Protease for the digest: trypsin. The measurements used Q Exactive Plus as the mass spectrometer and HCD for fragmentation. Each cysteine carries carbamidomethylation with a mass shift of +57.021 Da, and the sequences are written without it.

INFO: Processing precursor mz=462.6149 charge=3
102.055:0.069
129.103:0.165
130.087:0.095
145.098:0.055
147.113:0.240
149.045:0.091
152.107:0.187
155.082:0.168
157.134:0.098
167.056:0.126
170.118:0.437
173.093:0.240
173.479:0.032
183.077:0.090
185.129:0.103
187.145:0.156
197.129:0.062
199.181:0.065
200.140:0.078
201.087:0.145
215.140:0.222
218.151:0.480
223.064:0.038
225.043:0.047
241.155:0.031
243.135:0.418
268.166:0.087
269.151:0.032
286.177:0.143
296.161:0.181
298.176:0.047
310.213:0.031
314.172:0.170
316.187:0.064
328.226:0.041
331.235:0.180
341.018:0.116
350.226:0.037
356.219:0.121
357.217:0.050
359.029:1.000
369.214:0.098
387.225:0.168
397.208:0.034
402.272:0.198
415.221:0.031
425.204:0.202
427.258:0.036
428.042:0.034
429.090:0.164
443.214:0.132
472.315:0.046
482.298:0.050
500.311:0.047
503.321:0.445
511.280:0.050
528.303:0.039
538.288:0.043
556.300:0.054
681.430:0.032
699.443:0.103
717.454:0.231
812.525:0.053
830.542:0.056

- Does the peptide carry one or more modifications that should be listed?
  Yes; hydroxyisobutyrylation on K7.

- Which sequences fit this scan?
  EALELLK(hib)TAIAK
Confidence: 90%

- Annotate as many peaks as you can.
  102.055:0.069 a1
129.103:0.165 y1-H2O
130.087:0.095 y1-NH3
145.098:0.055 unassigned
147.113:0.240 y1
149.045:0.091 unassigned
152.107:0.187 unassigned
155.082:0.168 unassigned
157.134:0.098 internal AL-CO
167.056:0.126 unassigned
170.118:0.437 unassigned
173.093:0.240 a2
173.479:0.032 unassigned
183.077:0.090 b2-H2O
185.129:0.103 internal AL
187.145:0.156 unassigned
197.129:0.062 unassigned
199.181:0.065 unassigned
200.140:0.078 y2-H2O
201.087:0.145 b2
215.140:0.222 internal LE-CO
218.151:0.480 y2
223.064:0.038 unassigned
225.043:0.047 unassigned
241.155:0.031 unassigned
243.135:0.418 internal LE
268.166:0.087 unassigned
269.151:0.032 unassigned
286.177:0.143 a3
296.161:0.181 b3-H2O
298.176:0.047 internal K(hib)T-H2O
310.213:0.031 unassigned
314.172:0.170 b3
316.187:0.064 internal K(hib)T
328.226:0.041 internal LK(hib)
331.235:0.180 y3
341.018:0.116 unassigned
350.226:0.037 y6-H2O++
356.219:0.121 internal LEL
357.217:0.050 internal TAIA
359.029:1.000 unassigned
369.214:0.098 internal K(hib)TA-H2O
387.225:0.168 internal K(hib)TA
397.208:0.034 unassigned
402.272:0.198 y4
415.221:0.031 a4
425.204:0.202 b4-H2O
427.258:0.036 internal ALEL
428.042:0.034 unassigned
429.090:0.164 unassigned
443.214:0.132 b4
472.315:0.046 y8++
482.298:0.050 unassigned
500.311:0.047 internal LK(hib)TA
503.321:0.445 y5
511.280:0.050 unassigned
528.303:0.039 b9++
538.288:0.043 b5-H2O
556.300:0.054 b5
681.430:0.032 unassigned
699.443:0.103 y6-H2O
717.454:0.231 y6
812.525:0.053 y7-H2O
830.542:0.056 y7